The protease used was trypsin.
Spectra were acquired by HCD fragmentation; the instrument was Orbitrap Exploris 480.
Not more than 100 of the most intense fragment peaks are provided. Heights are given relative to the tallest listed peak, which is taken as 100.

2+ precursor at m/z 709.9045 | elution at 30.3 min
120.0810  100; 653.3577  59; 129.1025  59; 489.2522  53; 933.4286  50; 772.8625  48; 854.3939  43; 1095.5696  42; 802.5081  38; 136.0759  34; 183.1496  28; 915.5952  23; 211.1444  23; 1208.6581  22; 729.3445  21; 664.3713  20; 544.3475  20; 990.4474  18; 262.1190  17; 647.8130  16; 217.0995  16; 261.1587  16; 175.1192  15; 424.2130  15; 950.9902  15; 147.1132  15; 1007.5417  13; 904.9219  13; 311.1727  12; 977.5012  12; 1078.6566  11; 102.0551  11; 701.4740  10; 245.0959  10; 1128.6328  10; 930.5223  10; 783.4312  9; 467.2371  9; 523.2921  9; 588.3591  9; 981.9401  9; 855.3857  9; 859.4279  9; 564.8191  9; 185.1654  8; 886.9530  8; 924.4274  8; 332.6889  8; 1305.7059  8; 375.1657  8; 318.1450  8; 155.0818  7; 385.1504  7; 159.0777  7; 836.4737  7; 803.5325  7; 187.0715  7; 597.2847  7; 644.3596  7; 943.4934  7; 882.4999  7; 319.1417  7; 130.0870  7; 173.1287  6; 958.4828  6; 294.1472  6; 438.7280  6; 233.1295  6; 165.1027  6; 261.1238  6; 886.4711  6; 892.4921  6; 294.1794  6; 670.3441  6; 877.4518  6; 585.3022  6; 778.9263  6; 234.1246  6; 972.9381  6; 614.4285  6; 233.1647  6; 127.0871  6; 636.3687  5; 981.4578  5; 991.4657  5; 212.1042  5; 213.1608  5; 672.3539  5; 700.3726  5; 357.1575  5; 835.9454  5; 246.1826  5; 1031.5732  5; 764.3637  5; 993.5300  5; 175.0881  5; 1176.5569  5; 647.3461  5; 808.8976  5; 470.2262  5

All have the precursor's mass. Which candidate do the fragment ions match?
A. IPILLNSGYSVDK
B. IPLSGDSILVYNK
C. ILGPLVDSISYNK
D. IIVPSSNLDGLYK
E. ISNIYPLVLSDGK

B, peptide IPLSGDSILVYNK. b and y ions with a match: 6 for A, 12 for B, 5 for C, 3 for D and 3 for E.

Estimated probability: 99%
Assigned peaks:
| m/z | ion |
|---|---|
| 129.1025 | y1-H2O |
| 130.0870 | y1-NH3 |
| 136.0759 | imm(Y) |
| 147.1132 | y1 |
| 183.1496 | a2 |
| 211.1444 | b2 |
| 261.1587 | y2 |
| 424.2130 | y3 |
| 470.2262 | int(PLSGD) |
| 523.2921 | y4 |
| 636.3687 | y5 |
| 644.3596 | y12-H2O++ |
| 653.3577 | y12++ |
| 670.3441 | b7 |
| 783.4312 | b8 |
| 1095.5696 | y10 |
| 1208.6581 | y11 |
| 1305.7059 | y12 |